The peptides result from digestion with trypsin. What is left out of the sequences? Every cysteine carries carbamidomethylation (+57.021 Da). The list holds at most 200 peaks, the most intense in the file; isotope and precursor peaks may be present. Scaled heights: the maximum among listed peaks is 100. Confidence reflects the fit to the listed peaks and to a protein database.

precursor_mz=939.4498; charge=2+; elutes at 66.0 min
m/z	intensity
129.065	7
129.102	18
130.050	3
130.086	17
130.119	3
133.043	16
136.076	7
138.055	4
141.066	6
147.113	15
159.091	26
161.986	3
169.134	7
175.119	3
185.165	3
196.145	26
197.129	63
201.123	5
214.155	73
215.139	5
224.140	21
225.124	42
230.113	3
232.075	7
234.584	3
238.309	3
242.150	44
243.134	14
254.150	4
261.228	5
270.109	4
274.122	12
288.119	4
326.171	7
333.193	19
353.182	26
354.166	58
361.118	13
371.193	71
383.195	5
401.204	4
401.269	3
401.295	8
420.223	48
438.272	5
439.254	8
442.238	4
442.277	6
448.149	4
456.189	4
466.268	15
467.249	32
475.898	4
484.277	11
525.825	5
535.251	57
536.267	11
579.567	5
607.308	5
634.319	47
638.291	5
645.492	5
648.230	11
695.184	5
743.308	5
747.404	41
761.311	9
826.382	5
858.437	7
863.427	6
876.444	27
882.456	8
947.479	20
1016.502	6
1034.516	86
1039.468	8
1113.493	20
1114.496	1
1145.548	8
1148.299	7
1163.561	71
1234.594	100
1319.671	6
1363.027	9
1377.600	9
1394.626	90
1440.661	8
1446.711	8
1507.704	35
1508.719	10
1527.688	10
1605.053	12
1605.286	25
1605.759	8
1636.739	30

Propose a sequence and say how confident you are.
- QLELCAESAELVDSWK (very high, 99%)

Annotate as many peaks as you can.
129.102  y1-H2O
130.086  y1-NH3
133.043  immonium C(cam)
147.113  y1
159.091  immonium W
214.155  a2
215.139  LE-CO internal
224.140  b2-H2O
225.124  b2-NH3
232.075  CA internal
242.150  b2
243.134  LE internal
270.109  AES-H2O internal
274.122  LC internal
288.119  AES internal
333.193  y2
353.182  b3-H2O
354.166  b3-NH3
361.118  CAE internal
371.193  b3
401.204  SAEL internal
420.223  y3
448.149  CAES internal
466.268  b4-H2O
467.249  b4-NH3
484.277  b4
535.251  y4
634.319  y5
747.404  y6
826.382  b7-H2O
858.437  y7-H2O
876.444  y7
947.479  y8
1016.502  y9-H2O
1034.516  y9
1113.493  b10-H2O
1114.496  b10-H2O isotope
1145.548  y10-H2O
1163.561  y10
1234.594  y11
1377.600  y12-NH3
1394.626  y12
1440.661  b13-H2O
1507.704  y13
1508.719  y13 isotope
1527.688  b14-H2O
1636.739  y14

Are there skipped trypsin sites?
No, none.

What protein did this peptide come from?
dynamin GTPase (A0A5K4EDF9), residues 601 to 616; number of other genes with the same peptide: 3.

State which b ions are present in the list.
b2, b3 and b4.